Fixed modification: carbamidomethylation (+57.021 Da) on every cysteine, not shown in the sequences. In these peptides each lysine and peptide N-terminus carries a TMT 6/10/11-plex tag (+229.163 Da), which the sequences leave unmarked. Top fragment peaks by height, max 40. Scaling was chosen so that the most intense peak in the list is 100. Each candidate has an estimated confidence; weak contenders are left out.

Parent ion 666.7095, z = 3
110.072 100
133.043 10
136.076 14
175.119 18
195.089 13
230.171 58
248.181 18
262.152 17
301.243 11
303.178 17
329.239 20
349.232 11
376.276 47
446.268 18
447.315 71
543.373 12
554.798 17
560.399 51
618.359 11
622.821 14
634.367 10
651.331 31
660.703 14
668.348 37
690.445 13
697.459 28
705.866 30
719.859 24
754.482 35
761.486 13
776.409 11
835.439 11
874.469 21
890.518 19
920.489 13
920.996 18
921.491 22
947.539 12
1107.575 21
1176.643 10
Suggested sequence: VTIFAEGCHGHLAK
Match probability: 0.99
Modifications: only the fixed ones | Elemental formula: C84[13C]8H146N22[15N]2O23S | Monoisotopic mass: 1997.0922 Da | Precursor mass error: +7.2 ppm | Matched intensity: 73% | Backbone bonds with an ion: 12 of 13 | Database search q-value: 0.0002 | From protein: Electron transfer flavoprotein-ubiquinone oxidoreductase, mitochondrial (Etfdh, Q6UPE1) | Measured neutral mass: 1997.107 Da
Explained peaks: H immonium at 110.07, C(cam) immonium at 133.04, internal HG at 195.09, whole tag at 230.17, a1 at 301.24, b1 at 329.24, y4++ at 349.23, y1 at 376.28, y6++ at 446.27, y2 at 447.32, b3 at 543.37, y8++ at 554.80, y3 at 560.40, b9++ at 622.82, b10++ at 651.33, precursor-H2O+++ at 660.70, b4 at 690.45, y4 at 697.46, b11++ at 719.86, y5 at 754.48, b5 at 761.49, b12++ at 776.41, y13++ at 835.44, b6 at 890.52, b7 at 947.54, b8 at 1107.58

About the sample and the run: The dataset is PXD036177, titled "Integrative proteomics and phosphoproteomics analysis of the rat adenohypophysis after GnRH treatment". The sample was taken from Rattus norvegicus. The sample: material: adenohypophysis; multiplexed conditions: negative control and GnRH (gonadorelin) treated. The protease used was trypsin. The instrument in this experiment was Q Exactive HF; ions were fragmented by HCD.